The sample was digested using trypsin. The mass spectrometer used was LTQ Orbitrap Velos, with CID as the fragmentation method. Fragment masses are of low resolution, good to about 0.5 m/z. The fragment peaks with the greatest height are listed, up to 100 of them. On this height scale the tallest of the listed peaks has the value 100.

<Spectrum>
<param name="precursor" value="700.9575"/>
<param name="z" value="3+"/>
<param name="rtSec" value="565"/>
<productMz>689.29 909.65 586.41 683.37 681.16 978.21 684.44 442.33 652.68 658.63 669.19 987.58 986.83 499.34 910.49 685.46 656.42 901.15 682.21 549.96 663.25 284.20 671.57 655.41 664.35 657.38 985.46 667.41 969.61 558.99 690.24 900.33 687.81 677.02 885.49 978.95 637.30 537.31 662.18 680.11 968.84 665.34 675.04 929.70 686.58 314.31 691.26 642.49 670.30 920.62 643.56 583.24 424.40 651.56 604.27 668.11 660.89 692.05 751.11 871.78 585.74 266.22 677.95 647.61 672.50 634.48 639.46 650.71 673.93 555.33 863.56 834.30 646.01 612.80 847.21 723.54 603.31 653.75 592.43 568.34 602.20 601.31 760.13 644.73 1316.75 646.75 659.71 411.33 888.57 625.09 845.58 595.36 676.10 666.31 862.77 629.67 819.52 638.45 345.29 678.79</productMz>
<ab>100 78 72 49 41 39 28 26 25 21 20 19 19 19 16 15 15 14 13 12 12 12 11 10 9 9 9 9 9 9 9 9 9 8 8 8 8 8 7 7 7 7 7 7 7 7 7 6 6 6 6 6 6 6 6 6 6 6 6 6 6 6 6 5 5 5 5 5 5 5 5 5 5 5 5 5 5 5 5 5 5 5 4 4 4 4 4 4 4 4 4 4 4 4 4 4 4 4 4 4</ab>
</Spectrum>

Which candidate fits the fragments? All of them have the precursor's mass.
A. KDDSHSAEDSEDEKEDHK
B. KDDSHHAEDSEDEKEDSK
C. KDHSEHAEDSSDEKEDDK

The peptide is KDDSHSAEDSEDEKEDHK (A). Ion matches (b and y): 18 for A, 11 for B and 8 for C.

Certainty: very strong
Identified fragments: 284.20 y_2, 549.96 y_9-H2O++, 558.99 y_9++, 583.24 b_5, 656.42 y_5, 658.63 b_12++ or y_17+++, 681.16 y_11++, 900.33 y_7, 909.65 b_16++, 978.21 b_17++, 985.46 b_9, 986.83 y_17++